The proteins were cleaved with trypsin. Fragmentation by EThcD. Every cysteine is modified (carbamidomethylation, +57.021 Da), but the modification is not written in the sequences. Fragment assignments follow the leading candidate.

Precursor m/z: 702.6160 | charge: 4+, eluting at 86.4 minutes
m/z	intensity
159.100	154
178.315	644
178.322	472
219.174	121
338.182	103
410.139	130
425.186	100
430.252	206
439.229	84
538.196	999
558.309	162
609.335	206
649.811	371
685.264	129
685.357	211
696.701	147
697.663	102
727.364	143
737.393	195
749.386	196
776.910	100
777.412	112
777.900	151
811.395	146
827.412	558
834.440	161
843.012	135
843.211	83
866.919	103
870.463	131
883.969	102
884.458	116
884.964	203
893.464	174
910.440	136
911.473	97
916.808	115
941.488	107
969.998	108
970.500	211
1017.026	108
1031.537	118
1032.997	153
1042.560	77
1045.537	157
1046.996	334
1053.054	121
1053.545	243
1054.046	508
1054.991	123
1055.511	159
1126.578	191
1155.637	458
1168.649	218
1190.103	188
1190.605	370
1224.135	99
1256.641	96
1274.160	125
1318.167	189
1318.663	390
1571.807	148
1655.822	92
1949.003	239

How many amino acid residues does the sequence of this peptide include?
24 residues in total.

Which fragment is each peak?
827.412 z15^2 | 1155.637 c9 | 1318.663 z23^2+i | 1190.605 z21^2+i | 970.500 c16^2+i | 430.252 c3 | 1318.167 z23^2 | 1190.103 z21^2 | 893.464 c23^3 | 558.309 c4 | 870.463 z8 | 1274.160 c22^2 | 884.458 y23^3 | 777.412 c12^2+i | 969.998 c16^2 | 941.488 c15^2 | 338.182 int SIH | 883.969 c14^2 | 776.910 c12^2 | 1256.641 z12 | 1042.560 c8

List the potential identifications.
1) RQQQIYAHLNPWITDGSIHAVTMK 99%

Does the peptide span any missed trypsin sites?
Missed cleavage count: 1; located after R1.